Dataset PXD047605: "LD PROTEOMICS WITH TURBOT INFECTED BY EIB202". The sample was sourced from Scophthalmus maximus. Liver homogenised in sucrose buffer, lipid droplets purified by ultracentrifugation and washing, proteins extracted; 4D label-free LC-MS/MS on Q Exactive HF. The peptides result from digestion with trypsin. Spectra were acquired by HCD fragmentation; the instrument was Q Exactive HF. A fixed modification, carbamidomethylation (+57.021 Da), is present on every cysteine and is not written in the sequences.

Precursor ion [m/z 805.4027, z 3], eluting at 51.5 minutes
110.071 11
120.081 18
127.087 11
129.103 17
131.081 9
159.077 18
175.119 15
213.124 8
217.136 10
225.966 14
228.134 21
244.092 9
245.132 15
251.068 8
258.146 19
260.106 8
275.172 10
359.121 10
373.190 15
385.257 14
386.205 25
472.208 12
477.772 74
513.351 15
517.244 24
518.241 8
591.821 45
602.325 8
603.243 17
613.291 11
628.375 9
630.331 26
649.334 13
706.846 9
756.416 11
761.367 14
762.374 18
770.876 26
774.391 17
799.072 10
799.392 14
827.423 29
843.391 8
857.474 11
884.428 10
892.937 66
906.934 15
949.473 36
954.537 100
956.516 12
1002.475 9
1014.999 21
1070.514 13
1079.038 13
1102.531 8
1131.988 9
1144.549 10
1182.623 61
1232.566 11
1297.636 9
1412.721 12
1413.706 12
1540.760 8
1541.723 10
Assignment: TGVQMIMIQDDPMPTGADKPLR (confidence 99%)
Modified residues: none | Molecular formula: C102H172N28O33S3 | Intensity explained: 75% | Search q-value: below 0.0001
Peak labels:
110.071 11 unassigned
120.081 18 unassigned
127.087 11 unassigned
129.103 17 unassigned
131.081 9 a(2)
159.077 18 b(2)
175.119 15 y(1)
213.124 8 unassigned
217.136 10 internal MI-CO
225.966 14 unassigned
228.134 21 internal VQ
244.092 9 internal QD
245.132 15 internal MI
251.068 8 unassigned
258.146 19 b(3)
260.106 8 internal QM
275.172 10 unassigned
359.121 10 internal QDD
373.190 15 internal QMI
385.257 14 y(3)
386.205 25 b(4)
472.208 12 unassigned
477.772 74 y(9)^2+
513.351 15 y(4)
517.244 24 b(5)
518.241 8 unassigned
591.821 45 y(11)^2+
602.325 8 unassigned
603.243 17 unassigned
613.291 11 b(6)-NH3
628.375 9 y(5)
630.331 26 b(6)
649.334 13 y(12)^2+
706.846 9 y(13)^2+
756.416 11 unassigned
761.367 14 b(7)
762.374 18 y(14)-NH3^2+
770.876 26 y(14)^2+
774.391 17 unassigned
799.072 10 unassigned
799.392 14 parent-H2O^3+
827.423 29 y(15)^2+
843.391 8 unassigned
857.474 11 y(8)
884.428 10 y(16)-NH3^2+
892.937 66 y(16)^2+
906.934 15 unassigned
949.473 36 y(17)^2+
954.537 100 y(9)
956.516 12 unassigned
1002.475 9 unassigned
1014.999 21 y(18)^2+
1070.514 13 y(19)-NH3^2+
1079.038 13 y(19)^2+
1102.531 8 unassigned
1131.988 9 unassigned
1144.549 10 unassigned
1182.623 61 y(11)
1232.566 11 b(11)
1297.636 9 y(12)
1412.721 12 unassigned
1413.706 12 unassigned
1540.760 8 y(14)
1541.723 10 unassigned